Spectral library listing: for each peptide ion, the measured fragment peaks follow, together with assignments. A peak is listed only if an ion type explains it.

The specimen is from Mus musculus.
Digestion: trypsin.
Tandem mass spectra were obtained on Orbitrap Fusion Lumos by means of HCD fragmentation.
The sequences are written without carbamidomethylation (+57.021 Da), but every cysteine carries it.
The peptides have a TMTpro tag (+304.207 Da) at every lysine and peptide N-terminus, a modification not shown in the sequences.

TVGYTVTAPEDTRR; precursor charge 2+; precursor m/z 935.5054
175.119	92	y1
305.215	13	tag ion
406.262	43	b1
415.241	12	y3-NH3
432.268	48	y3
505.332	15	b2
725.419	14	b4
826.468	22	b5
848.448	13	b13^2+
926.999	100	prec-NH3^2+
1026.580	18	b7
Posterior probability: 99%

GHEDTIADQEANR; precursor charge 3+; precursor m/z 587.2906
102.055	5	immonium E
110.071	10	immonium H
158.093	5	y1-NH3
175.119	17	y1
217.082	5	DT internal
250.151	30	b2^2+
272.136	6	y2-NH3
305.215	8	tag ion
314.672	24	b3^2+
360.200	15	y3
362.236	21	b1
363.181	5	b4-H2O^2+
372.186	100	b4^2+
413.704	89	b5-H2O^2+
422.710	38	b5^2+
470.245	7	b6-H2O^2+
471.301	7	a2
489.242	7	y4
499.295	27	b2
600.275	14	y5-NH3
617.301	47	y5
628.339	7	b3
732.328	38	y6
743.368	7	b4
786.340	6	y7-NH3
803.366	100	y7
826.406	8	b5-H2O
844.412	6	b5
916.452	21	y8
1017.500	12	y9
1132.525	12	y10
Posterior probability: 99%

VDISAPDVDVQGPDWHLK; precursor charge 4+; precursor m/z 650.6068
110.071	8	immonium H
159.092	10	immonium W
185.092	15	PD-CO internal
187.108	10	DV-CO internal
213.087	72	PD internal
215.103	9	DV internal
270.109	9	GPD internal
305.214	11	tag ion
312.155	21	PDV internal
330.130	8	DVD internal
351.236	26	y3^2+
376.288	6	a1
404.283	28	b1
427.183	64	PDVD internal
435.761	6	y4-NH3^2+
444.277	15	y4^2+
451.321	77	y1
519.311	100	b2
526.253	7	PDVDV internal
550.317	19	y6^2+
564.405	69	y2
578.826	47	y7^2+
604.399	5	a3
632.394	46	b3
633.850	26	y8-H2O^2+
634.343	48	y8-NH3^2+
642.854	9	y8^2+
692.388	24	y9^2+
701.466	26	y3
719.427	73	b4
749.903	36	y10^2+
762.470	16	a5
772.454	28	b5-H2O
790.464	84	b5
799.439	14	y11^2+
856.954	18	y12^2+
887.540	21	y4
905.478	17	y13^2+
1002.544	13	b7
1099.623	10	y6
1156.645	20	y7
1216.636	5	b9
Posterior probability: 99%